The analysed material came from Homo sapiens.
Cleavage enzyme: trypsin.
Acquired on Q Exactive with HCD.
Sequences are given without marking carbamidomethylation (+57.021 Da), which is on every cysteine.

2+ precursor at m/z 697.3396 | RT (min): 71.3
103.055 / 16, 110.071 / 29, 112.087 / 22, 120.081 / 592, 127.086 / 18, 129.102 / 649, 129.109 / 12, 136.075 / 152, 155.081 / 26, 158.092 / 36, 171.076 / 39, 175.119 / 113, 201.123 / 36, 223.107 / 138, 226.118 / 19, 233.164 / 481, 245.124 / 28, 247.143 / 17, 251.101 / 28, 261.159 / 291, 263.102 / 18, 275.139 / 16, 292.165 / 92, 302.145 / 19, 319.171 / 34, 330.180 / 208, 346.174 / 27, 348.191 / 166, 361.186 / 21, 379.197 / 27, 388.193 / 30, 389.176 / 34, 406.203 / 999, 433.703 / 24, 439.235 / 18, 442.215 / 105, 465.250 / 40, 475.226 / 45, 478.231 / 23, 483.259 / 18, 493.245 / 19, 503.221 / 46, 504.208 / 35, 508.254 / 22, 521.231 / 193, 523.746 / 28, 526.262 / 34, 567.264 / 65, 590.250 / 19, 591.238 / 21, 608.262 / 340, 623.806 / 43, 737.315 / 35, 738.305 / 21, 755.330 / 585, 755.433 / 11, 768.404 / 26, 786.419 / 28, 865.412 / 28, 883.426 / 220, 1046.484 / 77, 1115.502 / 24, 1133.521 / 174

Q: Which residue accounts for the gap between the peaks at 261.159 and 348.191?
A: A gap of 87.032 fits serine (S), residue mass 87.032.

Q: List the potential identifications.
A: FLSYKFSN[Deamidated]SGSR (99%)

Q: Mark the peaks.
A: immonium R-NH3 112.087; immonium F 120.081; immonium Y 136.075; y1-NH3 158.092; y1 175.119; LS internal 201.123; SY-CO internal 223.107; a2 233.164; y2-NH3 245.124; SY internal 251.101; b2 261.159; YK internal 292.165; y3-NH3 302.145; y3 319.171; b3-H2O 330.180; b3 348.191; SYK-H2O internal 361.186; SYK internal 379.197; y4-H2O 388.193; y4-NH3 389.176; y4 406.203; y8-NH3(2+) 433.703; YKF internal 439.235; y8(2+) 442.215; KFSN[Deamidated] internal 478.231; b4-H2O 493.245; y5-H2O 503.221; y5-NH3 504.208; y5 521.231; y9(2+) 523.746; SYKF internal 526.262; y10(2+) 567.264; y6-H2O 590.250; y6-NH3 591.238; y6 608.262; y11(2+) 623.806; y7-H2O 737.315; y7-NH3 738.305; y7 755.330; b6-H2O 768.404; b6 786.419; y8-H2O 865.412; y8 883.426; y9 1046.484; b10-NH3 1115.502; y10 1133.521

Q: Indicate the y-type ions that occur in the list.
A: y1, y3, y4, y5, y6, y7, y8, y9, y10 and y11.

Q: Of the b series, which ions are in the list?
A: b2, b3 and b6.

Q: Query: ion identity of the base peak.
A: mz=406.203; ion=y4; description=the last 4 residues (SGSR), charge 1+

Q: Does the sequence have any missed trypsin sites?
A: 1 found, after K5.